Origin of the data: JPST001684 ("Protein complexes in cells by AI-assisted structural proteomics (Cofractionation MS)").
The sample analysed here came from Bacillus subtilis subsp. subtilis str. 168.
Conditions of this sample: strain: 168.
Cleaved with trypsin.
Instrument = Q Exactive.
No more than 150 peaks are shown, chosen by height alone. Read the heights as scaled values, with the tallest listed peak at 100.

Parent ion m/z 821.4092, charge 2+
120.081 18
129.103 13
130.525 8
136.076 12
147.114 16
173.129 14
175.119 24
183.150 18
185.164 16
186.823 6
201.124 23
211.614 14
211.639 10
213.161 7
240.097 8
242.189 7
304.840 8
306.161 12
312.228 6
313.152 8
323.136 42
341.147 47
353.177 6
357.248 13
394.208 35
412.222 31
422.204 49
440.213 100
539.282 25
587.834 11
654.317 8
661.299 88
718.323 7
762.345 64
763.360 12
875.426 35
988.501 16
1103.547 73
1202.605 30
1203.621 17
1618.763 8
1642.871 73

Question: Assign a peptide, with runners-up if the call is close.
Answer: (-17.03)-QQTVVDLLTPEEMR
ID confidence: 0.99

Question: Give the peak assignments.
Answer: 173.129 (int(TV-CO)); 175.119 (y1); 201.124 (int(TV)); 240.097 (b2); 306.161 (y2); 313.152 (a3); 323.136 (b3-H2O); 341.147 (b3); 412.222 (a4); 422.204 (b4-H2O); 440.213 (b4); 539.282 (b5); 654.317 (b6); 661.299 (y5); 762.345 (y6); 875.426 (y7); 988.501 (y8); 1103.547 (y9); 1202.605 (y10)

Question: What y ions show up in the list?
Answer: y1, y2, y5, y6, y7, y8, y9 and y10.